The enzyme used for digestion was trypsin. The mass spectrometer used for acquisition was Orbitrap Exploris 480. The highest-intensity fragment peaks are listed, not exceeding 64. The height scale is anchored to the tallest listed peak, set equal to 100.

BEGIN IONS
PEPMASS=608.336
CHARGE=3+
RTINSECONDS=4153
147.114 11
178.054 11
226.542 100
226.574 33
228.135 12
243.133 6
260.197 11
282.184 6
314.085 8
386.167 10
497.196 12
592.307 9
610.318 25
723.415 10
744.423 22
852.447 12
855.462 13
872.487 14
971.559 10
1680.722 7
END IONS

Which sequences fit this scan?
QVVDPAIEVQGDNVVIK 0.99

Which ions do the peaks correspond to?
147.114 -> y_1+; 228.135 -> b_2+; 243.133 -> int(IE); 260.197 -> y_2+; 282.184 -> int(PAI); 386.167 -> int(GDNV); 592.307 -> b_6-H2O+; 610.318 -> b_6+; 723.415 -> b_7+; 744.423 -> y_7+; 852.447 -> b_8+; 855.462 -> y_8-NH3+; 872.487 -> y_8+; 971.559 -> y_9+

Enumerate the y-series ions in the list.
y1, y2, y7, y8 and y9.

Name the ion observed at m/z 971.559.
The identity of the m/z 971.559 peak is y_9+: the last 9 residues (VQGDNVVIK), charge 1+.

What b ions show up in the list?
b2, b6, b7 and b8.

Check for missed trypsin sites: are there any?
There are none.